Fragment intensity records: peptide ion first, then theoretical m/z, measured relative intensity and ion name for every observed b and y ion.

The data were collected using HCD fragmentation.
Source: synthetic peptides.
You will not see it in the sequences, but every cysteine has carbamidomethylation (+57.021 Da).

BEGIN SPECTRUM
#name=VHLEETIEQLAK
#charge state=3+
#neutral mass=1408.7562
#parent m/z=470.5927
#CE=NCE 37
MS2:
237.135; 1000 b2,
588.335; 820 y5,
350.219; 640 b3,
147.113; 520 y1,
218.150; 480 y2,
331.234; 350 y3,
479.261; 310 b4,
608.304; 300 b5,
709.352; 240 b6,
701.419; 160 y6,
459.293; 150 y4,
240.134; 50 b4(2+)
END SPECTRUM

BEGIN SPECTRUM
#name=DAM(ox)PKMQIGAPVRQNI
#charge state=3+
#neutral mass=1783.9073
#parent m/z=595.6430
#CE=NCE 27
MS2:
726.426; 1000 y6,
363.716; 500 y6(2+),
854.484; 240 y8,
818.354; 200 b7,
494.733; 130 b9(2+),
334.107; 120 b3,
409.680; 90 b7(2+),
797.463; 70 y7,
827.414; 70 b15(2+),
988.459; 70 b9,
1059.496; 50 b10,
132.102; 40 y1,
399.235; 40 y7(2+),
629.373; 40 y5,
799.929; 40 y14(2+),
187.071; 30 b2,
466.222; 30 b8(2+),
530.252; 30 b10(2+),
530.305; 30 y4,
690.295; 30 b6,
931.438; 30 b8,
967.568; 30 y9,
770.392; 20 b14(2+),
246.145; 10 y2,
427.746; 10 y8(2+),
706.363; 10 b13(2+)
END SPECTRUM

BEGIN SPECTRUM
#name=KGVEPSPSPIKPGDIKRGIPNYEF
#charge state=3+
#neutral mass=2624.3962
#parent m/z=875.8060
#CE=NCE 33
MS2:
992.541; 1000 b10,
782.404; 889 b8,
414.235; 722 b4,
669.288; 500 y5,
1106.592; 500 y20(2+),
598.320; 444 b6,
753.391; 444 y13(2+),
1120.636; 389 b11,
166.086; 333 y1,
285.192; 333 b3,
979.065; 305 b19(2+),
1505.775; 305 y13,
1084.613; 278 b21(2+),
817.438; 222 y14(2+),
1014.549; 194 y18(2+),
1236.674; 194 y10,
922.523; 167 b18(2+),
186.124; 139 b2,
695.372; 139 b7,
995.495; 111 y8,
1058.065; 111 y19(2+),
1123.589; 111 y9,
295.129; 83 y2,
511.287; 83 b5,
609.348; 83 b12(2+),
1249.158; 83 y23(2+),
440.232; 56 b9(2+),
618.840; 56 y10(2+),
879.457; 56 b9
END SPECTRUM

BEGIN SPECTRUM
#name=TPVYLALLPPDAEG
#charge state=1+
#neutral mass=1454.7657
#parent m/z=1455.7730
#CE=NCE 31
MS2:
585.251; 1000 y6,
645.361; 320 b6,
758.445; 230 b7,
574.324; 90 b5,
488.199; 60 y5,
298.176; 50 b3,
698.336; 40 y7,
871.529; 40 b8,
199.108; 20 b2
END SPECTRUM